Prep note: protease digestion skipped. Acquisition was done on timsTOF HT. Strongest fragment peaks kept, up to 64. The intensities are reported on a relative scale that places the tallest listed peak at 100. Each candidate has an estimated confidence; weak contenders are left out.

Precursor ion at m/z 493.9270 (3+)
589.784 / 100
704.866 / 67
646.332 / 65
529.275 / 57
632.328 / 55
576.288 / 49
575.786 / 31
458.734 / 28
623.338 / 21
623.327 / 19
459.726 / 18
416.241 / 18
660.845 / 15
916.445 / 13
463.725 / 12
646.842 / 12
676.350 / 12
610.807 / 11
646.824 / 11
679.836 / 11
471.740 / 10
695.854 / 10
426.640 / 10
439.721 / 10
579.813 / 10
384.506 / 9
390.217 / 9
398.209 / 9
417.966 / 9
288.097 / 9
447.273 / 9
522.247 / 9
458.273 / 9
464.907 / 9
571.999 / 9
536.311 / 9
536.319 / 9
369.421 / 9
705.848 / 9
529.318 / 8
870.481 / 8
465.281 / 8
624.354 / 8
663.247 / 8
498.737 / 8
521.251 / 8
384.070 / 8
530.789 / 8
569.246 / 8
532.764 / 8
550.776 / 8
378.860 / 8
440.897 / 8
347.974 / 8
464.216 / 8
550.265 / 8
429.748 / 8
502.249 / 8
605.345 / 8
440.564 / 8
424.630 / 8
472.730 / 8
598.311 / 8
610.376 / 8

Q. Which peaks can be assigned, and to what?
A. [(536.319, "y5"), (623.338, "y10^2"), (704.866, "y11^2"), (522.247, "b4"), (472.730, "b7^2"), (521.251, "b8^2"), (589.784, "b9^2"), (646.332, "b10^2"), (695.854, "b11^2"), (463.725, "b7-H2O^2"), (464.216, "b7-NH3^2"), (447.273, "PHLV internal")]

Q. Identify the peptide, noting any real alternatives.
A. AYMRMKYPHLVA
Probability correct: 0.99

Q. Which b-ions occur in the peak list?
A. b4, b7, b8, b9, b10 and b11.